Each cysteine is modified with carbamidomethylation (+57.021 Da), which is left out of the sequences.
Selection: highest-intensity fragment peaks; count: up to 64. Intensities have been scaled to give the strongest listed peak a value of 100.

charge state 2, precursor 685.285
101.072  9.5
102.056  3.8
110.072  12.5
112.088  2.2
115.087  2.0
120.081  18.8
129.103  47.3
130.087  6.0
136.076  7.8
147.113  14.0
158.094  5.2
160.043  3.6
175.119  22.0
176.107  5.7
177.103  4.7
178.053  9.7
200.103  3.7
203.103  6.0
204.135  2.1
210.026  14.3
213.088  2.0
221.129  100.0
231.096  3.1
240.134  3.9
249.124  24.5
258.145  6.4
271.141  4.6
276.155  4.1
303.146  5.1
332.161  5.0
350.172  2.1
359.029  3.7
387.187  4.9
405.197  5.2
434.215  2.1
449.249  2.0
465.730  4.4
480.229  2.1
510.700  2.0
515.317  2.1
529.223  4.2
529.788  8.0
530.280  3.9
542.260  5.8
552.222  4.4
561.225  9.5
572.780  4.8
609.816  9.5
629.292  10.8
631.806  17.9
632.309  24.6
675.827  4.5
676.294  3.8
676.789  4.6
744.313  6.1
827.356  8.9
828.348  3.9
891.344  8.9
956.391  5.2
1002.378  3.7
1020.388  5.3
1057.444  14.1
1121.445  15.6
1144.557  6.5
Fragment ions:
y1	147.11
y2	276.16
y3	405.20
y4	542.26
y5	629.29
y6	744.31
y7	891.34
y8	1020.39
y8++	510.70
y9	1121.45
y9++	561.23
b2	249.12
b3	350.17
y1-H2O	129.10
y1-NH3	130.09
y2-H2O	258.15
y3-H2O	387.19
y7-CH4SO	827.36
y8-CH4SO	956.39
y8-H2O	1002.38
y9-CH4SO	1057.44
y9-CH4SO++	529.22
y9-H2O++	552.22
b3-H2O	332.16
a2	221.13
internal TE-CO	203.10
internal TE-H2O	213.09
internal TE	231.10
immonium E	102.06
immonium H	110.07
immonium F	120.08
First choice: TFTEM[Oxidation]DSHEEK, probability 0.99
Modifications: oxidation on M5; Formula: C56H84N14O24S; Intensity explained: 63%; Precursor neutral mass: 1368.555 Da

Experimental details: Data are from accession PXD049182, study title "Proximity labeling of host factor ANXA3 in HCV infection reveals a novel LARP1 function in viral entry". Sample conditions: organism: Homo sapiens; hepatitis C virus; strain: Huh7.5; material: cell lysate streptavidin pull-down; extract: biotinylated proteins, streptavidin enrichment, in-gel trypsin digest. Proteins were digested with trypsin. The instrument was Q Exactive, and the fragmentation method was HCD.